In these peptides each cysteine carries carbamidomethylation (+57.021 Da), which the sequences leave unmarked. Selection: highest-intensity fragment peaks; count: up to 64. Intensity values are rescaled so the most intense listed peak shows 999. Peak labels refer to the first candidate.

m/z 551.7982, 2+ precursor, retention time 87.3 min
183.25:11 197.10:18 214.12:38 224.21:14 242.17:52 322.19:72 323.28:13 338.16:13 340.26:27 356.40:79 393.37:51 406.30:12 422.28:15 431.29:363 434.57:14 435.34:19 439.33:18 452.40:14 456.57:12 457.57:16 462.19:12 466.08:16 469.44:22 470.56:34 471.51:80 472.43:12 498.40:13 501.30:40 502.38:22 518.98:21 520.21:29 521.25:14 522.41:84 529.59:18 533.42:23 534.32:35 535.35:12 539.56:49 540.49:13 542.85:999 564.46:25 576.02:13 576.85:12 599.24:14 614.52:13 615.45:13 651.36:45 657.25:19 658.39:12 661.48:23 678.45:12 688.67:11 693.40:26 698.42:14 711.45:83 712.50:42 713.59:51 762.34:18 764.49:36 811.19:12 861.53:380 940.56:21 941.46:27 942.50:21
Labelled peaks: 393.37 y3, 522.41 y4, 651.36 y5, 861.53 y7, 431.29 y7(2+), 242.17 b2, 564.46 b5-17, 693.40 b6-17, 214.12 a2, 542.85 precursor-18(2+)
Sequences that fit:
1) QLPLEEAFR, 99%
Error: -0.0 ppm
Neutral mass: 1101.582 Da
Residues the ladder does not order: Q1-L2, P3-L4, A7-R9

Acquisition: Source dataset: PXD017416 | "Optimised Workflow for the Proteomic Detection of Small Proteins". The sample was taken from Bacillus subtilis subsp. subtilis str. 168. Digest: trypsin. Precursors were fragmented using CID. Fragment m/z values are accurate only to about 0.5.